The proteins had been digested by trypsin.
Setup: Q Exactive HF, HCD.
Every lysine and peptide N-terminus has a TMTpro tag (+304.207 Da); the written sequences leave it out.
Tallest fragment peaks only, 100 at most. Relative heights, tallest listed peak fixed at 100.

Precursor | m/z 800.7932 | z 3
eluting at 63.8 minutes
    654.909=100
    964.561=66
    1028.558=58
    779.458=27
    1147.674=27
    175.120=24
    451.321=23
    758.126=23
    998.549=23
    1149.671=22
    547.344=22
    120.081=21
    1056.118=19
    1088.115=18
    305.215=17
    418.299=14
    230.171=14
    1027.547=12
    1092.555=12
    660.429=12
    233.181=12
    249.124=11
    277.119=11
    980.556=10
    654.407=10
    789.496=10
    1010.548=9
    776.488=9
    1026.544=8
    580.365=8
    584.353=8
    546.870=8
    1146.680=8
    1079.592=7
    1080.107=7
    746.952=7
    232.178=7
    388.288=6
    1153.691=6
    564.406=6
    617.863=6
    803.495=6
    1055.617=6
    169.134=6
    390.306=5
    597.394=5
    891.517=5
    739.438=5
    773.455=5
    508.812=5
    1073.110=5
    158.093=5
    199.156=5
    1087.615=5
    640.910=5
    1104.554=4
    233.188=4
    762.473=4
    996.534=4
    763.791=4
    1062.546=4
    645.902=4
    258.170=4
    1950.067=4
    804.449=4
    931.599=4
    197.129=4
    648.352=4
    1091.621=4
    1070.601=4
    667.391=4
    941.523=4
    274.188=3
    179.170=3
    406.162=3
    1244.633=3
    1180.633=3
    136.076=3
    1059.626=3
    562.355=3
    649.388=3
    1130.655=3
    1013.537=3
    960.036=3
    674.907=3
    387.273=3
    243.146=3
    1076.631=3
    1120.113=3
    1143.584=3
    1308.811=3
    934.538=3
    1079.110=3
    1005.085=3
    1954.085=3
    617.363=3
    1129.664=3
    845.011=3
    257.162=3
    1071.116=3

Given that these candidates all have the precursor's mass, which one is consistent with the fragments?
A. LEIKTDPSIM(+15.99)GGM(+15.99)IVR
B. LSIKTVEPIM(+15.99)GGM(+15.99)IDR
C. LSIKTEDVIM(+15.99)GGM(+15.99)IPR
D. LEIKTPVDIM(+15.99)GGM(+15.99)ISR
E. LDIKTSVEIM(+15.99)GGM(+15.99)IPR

Choice A, LEIKTDPSIM(+15.99)GGM(+15.99)IVR.

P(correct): 99%
What each peak is: y1-17 = 158.093; y1 = 175.120; y2-17 = 257.162; y2 = 274.188; tag ion = 305.215; y3 = 387.273; a1 = 390.306; b1 = 418.299; b4^2 = 546.870; b2 = 547.344; y6-64 = 584.353; b5^2 = 597.394; b6-18^2 = 645.902; y6 = 648.352; internal KTD = 649.388; b6^2 = 654.909; b3 = 660.429; b8^2 = 746.952; internal IKTD = 762.473; internal EIKT = 776.488; precursor-64^3 = 779.458; b9^2 = 803.495; b13-18^2 = 998.549; y10-64 = 1028.558; y10 = 1092.555; y11-64 = 1143.584; y12-64 = 1244.633; b6 = 1308.811